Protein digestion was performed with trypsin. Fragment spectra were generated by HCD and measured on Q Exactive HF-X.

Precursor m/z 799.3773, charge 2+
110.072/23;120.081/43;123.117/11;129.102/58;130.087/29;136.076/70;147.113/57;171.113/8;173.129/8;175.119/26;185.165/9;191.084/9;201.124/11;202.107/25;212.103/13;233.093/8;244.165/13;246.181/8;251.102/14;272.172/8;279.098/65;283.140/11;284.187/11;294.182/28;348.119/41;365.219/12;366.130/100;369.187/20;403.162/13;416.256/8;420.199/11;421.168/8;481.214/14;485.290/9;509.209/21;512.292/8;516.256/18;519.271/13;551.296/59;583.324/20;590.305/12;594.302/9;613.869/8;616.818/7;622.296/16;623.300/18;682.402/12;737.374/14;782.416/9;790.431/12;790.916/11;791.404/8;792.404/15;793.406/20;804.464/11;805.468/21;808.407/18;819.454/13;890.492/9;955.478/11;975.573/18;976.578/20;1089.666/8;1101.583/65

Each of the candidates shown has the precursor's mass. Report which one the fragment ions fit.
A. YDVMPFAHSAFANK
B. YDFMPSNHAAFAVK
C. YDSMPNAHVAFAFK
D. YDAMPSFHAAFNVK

Answer C: YDSMPNAHVAFAFK. Matched b and y ions stand at 4 for A, 3 for B, 12 for C and 3 for D.

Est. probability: 99%
Labelled peaks: 110.072 [Imm-H]; 120.081 [Imm-F]; 129.102 [y1-H2O]; 130.087 [y1-NH3]; 136.076 [Imm-Y]; 147.113 [y1]; 171.113 [int VA]; 212.103 [int PN]; 251.102 [a2]; 279.098 [b2]; 283.140 [int PNA]; 294.182 [y2]; 348.119 [b3-H2O]; 365.219 [y3]; 366.130 [b3]; 420.199 [int PNAH]; 512.292 [y4]; 519.271 [int PNAHV]; 551.296 [y10++]; 583.324 [y5]; 590.305 [int PNAHVA]; 616.818 [y11++]; 819.454 [y7]; 890.492 [y8]; 1101.583 [y10]